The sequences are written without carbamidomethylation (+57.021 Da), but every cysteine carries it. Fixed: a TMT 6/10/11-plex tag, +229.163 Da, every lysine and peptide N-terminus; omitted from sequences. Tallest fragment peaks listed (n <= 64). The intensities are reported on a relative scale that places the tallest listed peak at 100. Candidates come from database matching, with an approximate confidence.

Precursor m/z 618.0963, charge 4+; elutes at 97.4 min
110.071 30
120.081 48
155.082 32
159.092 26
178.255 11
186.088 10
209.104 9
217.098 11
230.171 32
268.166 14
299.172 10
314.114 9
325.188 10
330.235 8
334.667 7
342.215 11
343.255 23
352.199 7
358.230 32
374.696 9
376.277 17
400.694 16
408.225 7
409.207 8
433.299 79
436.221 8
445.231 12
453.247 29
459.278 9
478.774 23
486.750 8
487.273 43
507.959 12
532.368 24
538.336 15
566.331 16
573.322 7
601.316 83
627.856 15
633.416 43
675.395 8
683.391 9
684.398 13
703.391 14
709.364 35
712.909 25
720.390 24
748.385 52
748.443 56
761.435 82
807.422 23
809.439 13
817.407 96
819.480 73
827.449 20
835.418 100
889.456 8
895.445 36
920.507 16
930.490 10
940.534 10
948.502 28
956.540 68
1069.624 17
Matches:
#1 QENFSLPGLGQIHADTVGK [secure]
Modifications: only the fixed ones | Formula: C104[13C]8H179N27[15N]2O33 | Theoretical neutral mass: 2468.3429 Da | Precursor error: +5.3 ppm | Explained intensity: 80% | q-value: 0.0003 | Observed mass: 2468.356 Da | Order taken from the database: G10-Q11
Fragment annotation: 110.071 is Imm-H; 120.081 is Imm-F; 155.082 is int. PG; 186.088 is int. GQ; 209.104 is int. HA; 230.171 is cleaved tag; 268.166 is int. LPG; 299.172 is int. LGQ; 325.188 is int. PGLG; 330.235 is a1; 358.230 is b1; 376.277 is y1; 433.299 is y2; 453.247 is int. PGLGQ; 459.278 is a2; 478.774 is y7²⁺; 487.273 is b2; 507.959 is y13³⁺; 532.368 is y3; 566.331 is int. PGLGQI; 573.322 is a3; 601.316 is b3; 627.856 is y10²⁺; 633.416 is y4; 675.395 is y11-H2O²⁺; 684.398 is y11²⁺; 712.909 is y12²⁺; 720.390 is a4; 748.385 is b4; 748.443 is y5; 761.435 is y13²⁺; 807.422 is a5; 817.407 is b5-H2O; 819.480 is y6; 835.418 is b5; 920.507 is a6; 930.490 is b6-H2O; 948.502 is b6; 956.540 is y7; 1069.624 is y8

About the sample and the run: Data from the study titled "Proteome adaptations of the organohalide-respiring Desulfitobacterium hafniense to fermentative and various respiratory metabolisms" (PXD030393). The origin of the sample is Desulfitobacterium hafniense DCB-2. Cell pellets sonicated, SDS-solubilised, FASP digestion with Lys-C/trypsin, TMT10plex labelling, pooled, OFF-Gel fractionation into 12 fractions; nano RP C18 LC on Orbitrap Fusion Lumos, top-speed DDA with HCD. enzyme=trypsin. MS2 spectra: HCD, acquired on Orbitrap Fusion Lumos.